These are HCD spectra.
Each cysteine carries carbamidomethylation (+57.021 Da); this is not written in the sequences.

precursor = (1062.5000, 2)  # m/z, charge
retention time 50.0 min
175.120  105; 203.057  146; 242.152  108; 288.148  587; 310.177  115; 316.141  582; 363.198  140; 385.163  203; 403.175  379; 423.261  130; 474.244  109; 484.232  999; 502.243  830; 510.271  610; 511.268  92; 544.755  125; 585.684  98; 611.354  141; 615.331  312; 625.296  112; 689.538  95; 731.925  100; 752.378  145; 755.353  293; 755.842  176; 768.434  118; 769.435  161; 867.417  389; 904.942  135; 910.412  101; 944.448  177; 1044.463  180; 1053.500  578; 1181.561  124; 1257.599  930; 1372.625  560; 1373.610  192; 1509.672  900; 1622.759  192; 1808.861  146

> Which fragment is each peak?
  175.120 y1+ +R
  363.198 y3+ +TS
  510.271 y4+ +F
  625.296 y5+ +D
  944.448 y8+ +TAF
  1257.599 y11+ +GQQ
  1372.625 y12+ +D
  1509.672 y13+ +H
  755.353 y13++
  1622.759 y14+ +I
  1808.861 y16+ +SV
  904.942 y16++
  752.378 b6+
  867.417 b7+ +D
  484.232 b4-H2O+
  1053.500 parent-H2O++

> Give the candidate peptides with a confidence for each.
(+42.01)-CISVIHDGQQTAFDFTSR (prob. 99%)

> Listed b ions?
b6 and b7.

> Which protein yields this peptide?
LLGL scribble cell polarity complex component 2 (LLGL2, Q6P1M3), residues 314 to 331.

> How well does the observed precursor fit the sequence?
Error in ppm: +5.3 (calculated m/z 1062.4944).

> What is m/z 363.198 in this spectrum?
You are looking at y3+ at m/z 363.198, which corresponds to the last 3 residues (TSR), charge 1+.